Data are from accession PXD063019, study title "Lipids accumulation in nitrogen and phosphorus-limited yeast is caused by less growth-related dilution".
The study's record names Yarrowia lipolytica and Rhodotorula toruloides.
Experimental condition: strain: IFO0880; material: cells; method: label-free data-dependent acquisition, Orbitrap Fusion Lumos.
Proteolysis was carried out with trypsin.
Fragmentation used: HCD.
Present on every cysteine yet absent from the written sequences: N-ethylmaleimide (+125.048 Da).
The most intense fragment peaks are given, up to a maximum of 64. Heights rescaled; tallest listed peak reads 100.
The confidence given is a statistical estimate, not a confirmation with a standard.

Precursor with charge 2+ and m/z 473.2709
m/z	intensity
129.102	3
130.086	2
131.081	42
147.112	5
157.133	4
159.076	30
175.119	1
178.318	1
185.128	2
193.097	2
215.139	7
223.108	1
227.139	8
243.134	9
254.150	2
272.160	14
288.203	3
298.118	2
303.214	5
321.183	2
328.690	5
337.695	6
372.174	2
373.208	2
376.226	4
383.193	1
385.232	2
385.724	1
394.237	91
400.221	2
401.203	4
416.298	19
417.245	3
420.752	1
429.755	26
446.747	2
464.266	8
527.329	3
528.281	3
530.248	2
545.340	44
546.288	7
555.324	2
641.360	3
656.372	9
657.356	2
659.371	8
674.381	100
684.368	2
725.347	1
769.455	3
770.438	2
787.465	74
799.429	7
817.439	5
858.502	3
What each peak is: 147.112 -> y_1 +K, 303.214 -> y_2 +R, 416.298 -> y_3 +L, 545.340 -> y_4 +E, 674.381 -> y_5 +E, 337.695 -> y_5++, 787.465 -> y_6 +L, 394.237 -> y_6++, 858.502 -> y_7 +A, 429.755 -> y_7++, 159.076 -> b_2 +SA, 272.160 -> b_3 +L, 401.203 -> b_4 +E, 530.248 -> b_5 +E, 799.429 -> b_7 +LR, 400.221 -> b_7++, 129.102 -> y_1-H2O, 130.086 -> y_1-NH3, 527.329 -> y_4-H2O, 656.372 -> y_5-H2O, 657.356 -> y_5-NH3, 328.690 -> y_5-H2O++, 769.455 -> y_6-H2O, 770.438 -> y_6-NH3, 385.232 -> y_6-H2O++, 385.724 -> y_6-NH3++, 420.752 -> y_7-H2O++, 254.150 -> b_3-H2O, 383.193 -> b_4-H2O, 131.081 -> a_2, 373.208 -> a_4, 464.266 -> p-H2O++, 157.133 -> int. AL-CO, 185.128 -> int. AL, 215.139 -> int. LE-CO, 243.134 -> int. LE, 372.174 -> int. LEE, 528.281 -> int. EELR
ID: SALEELRK - 99%
PTMs: none
Elemental formula: C40H72N12O14
Monoisotopic mass: 944.5291 Da
Intensity explained: 91%
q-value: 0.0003
Measured neutral mass: 944.527 Da